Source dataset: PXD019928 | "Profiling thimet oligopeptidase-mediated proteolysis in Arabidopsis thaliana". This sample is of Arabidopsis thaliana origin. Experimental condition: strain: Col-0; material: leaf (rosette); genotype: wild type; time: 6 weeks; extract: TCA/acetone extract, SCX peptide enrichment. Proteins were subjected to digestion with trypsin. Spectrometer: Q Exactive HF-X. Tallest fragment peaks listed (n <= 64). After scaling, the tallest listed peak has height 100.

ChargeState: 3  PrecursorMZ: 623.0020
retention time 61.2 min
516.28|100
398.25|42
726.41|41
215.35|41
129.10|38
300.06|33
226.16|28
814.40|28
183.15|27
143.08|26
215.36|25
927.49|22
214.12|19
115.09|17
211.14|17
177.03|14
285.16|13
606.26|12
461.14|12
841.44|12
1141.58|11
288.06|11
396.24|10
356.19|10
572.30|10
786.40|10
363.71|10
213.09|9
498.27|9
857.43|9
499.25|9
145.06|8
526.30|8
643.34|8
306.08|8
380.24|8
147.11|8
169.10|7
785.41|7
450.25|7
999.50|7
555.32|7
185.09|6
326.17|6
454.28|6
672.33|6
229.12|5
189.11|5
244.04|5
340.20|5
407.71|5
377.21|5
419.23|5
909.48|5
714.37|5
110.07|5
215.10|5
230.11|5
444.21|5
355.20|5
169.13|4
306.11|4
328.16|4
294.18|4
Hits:
  AAAAAKAGSDLVDPLPKNGT, probability 99%
Elemental formula: C80H135N23O28; Bond coverage: 11 of 19; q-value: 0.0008; Observed mass: 1865.984 Da
Peak annotations: 115.09 = a(2)+, 143.08 = b(2)+, 145.06 = internal GS, 183.15 = internal PL-CO, 185.09 = internal DP-CO, 211.14 = internal PL, 213.09 = internal DP, 214.12 = b(3)+, 215.10 = internal VD, 226.16 = internal PK, 229.12 = internal DL, 285.16 = b(4)+, 326.17 = internal DPL, 340.20 = internal PKN, 355.20 = y(7)-NH3++, 356.19 = b(5)+, 363.71 = y(7)++, 407.71 = b(10)++, 419.23 = y(4)+, 498.27 = y(5)-H2O+, 499.25 = y(5)-NH3+, 516.28 = y(5)+, 555.32 = b(7)+, 726.41 = y(7)+, 814.40 = b(10)+, 841.44 = y(8)+, 909.48 = b(11)-H2O+, 927.49 = b(11)+, 1141.58 = b(13)+